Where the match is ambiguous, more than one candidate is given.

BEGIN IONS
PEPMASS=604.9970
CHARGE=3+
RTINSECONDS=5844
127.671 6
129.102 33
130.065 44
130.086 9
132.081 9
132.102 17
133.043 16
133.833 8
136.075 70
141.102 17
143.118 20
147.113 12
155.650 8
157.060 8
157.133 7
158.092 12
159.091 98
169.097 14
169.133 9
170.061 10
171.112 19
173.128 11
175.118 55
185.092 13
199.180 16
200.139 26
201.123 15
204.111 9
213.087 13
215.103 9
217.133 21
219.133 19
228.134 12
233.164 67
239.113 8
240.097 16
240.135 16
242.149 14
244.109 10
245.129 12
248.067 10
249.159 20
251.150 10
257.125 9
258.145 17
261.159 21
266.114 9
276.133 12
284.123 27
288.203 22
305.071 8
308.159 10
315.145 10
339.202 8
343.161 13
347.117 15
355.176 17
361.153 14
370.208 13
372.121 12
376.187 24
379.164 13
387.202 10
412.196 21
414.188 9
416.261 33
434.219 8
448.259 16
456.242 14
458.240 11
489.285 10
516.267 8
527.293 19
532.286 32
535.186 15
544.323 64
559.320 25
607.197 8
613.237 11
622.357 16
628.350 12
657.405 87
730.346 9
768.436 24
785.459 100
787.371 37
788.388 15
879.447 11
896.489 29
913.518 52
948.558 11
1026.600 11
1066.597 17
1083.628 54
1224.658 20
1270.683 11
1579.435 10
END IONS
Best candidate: FLDPAWGLQQLQQLR
Probability: 99%
Elemental formula: C84H129N23O22
Share of listed intensity explained: 54%
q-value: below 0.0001
Assignments: internal-PA-CO 141.102; internal-GL-CO 143.118; y1-NH3 158.092; imm(W) 159.091; internal-PA 169.097; internal-GL 171.112; y1 175.118; internal-DP-CO 185.092; internal-DP 213.087; a2 233.164; internal-LQ 242.149; internal-WG 244.109; internal-QQ 257.125; b2 261.159; internal-DPA 284.123; y2 288.203; internal-AWG 315.145; internal-PAW 355.176; internal-LQQ 370.208; b3 376.187; internal-PAWG 412.196; y3 416.261; y4-NH3 527.293; y4 544.323; y5 657.405; b6 730.346; y6-NH3 768.436; y6 785.459; b7 787.371; y7-NH3 896.489; y7 913.518; y8 1026.600; y9-NH3 1066.597; y9 1083.628

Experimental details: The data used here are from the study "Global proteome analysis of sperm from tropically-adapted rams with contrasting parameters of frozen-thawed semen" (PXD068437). Source species: Ovis aries. Label-free shotgun proteomics of sperm from tropically adapted hair rams classified as high or low semen freezability based on the loss of post-thaw motility. Each ram contributed two pooled sperm samples, from odd- and even-numbered collection days, each run in technical duplicate. The aim was to find proteins linked to sperm cryotolerance. Washed sperm lysed in urea buffer, acetone-precipitated, reduced with DTT, alkylated with iodoacetamide, trypsin digested, C18 desalted; nano-UHPLC C18 with 170 min gradient, Q Exactive Plus, positive-mode DDA top-20 HCD, technical duplicates. Sample details: strain: hair sheep. Digest: trypsin. Measured on Q Exactive Plus.